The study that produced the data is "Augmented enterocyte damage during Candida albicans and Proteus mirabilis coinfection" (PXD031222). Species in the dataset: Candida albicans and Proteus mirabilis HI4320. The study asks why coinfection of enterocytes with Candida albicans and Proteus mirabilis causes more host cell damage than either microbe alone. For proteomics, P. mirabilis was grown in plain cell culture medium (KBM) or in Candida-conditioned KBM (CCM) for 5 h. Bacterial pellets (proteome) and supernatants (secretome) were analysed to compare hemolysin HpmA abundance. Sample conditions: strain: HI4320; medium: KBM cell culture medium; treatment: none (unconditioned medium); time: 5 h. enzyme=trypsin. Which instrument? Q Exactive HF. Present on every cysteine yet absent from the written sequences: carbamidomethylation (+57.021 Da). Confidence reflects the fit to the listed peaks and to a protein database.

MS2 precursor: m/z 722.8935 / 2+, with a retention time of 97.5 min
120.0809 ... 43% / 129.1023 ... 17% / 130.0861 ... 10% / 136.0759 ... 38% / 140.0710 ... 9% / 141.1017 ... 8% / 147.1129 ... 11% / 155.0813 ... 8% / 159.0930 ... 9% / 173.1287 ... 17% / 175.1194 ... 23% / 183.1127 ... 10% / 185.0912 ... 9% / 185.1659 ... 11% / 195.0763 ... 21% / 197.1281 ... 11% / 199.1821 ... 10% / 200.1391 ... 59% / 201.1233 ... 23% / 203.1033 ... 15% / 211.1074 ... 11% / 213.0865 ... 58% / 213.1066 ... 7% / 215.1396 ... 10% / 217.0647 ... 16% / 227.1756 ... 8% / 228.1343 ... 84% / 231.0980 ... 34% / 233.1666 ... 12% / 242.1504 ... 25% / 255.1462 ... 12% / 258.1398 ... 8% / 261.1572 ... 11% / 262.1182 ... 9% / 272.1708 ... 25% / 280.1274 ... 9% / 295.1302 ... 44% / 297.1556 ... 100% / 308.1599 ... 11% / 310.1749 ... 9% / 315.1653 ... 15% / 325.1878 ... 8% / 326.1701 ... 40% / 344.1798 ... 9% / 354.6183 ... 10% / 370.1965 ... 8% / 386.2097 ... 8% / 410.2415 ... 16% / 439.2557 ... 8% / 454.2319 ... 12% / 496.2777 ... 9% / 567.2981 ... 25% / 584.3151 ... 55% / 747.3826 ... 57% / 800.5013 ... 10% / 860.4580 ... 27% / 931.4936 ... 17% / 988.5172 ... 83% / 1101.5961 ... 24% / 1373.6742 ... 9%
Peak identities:
175.1194: y1 +R
272.1708: y2 +P
386.2097: y3 +N
584.3151: y5 +PT
747.3826: y6 +Y
860.4580: y7 +I
931.4936: y8 +A
988.5172: y9 +G
1101.5961: y10 +L
231.0980: b2 +ET
344.1798: b3 +I
255.1462: y2-NH3
567.2981: y5-NH3
213.0865: b2-H2O
326.1701: b3-H2O
439.2557: b4-H2O
496.2777: b5-H2O
203.1033: a2
197.1281: internal-TI-H2O
215.1396: internal-TI
227.1756: internal-IL
242.1504: internal-LGA
136.0759: immonium Y
Top hit: ETILGAIYPTNPR (prob. 0.99)
Modified residues: none
Formula: C65H105N17O20
Calculated mass: 1443.7722 Da
Error: +0.2 ppm
Intensity explained: 47%
Bond coverage: 10 of 12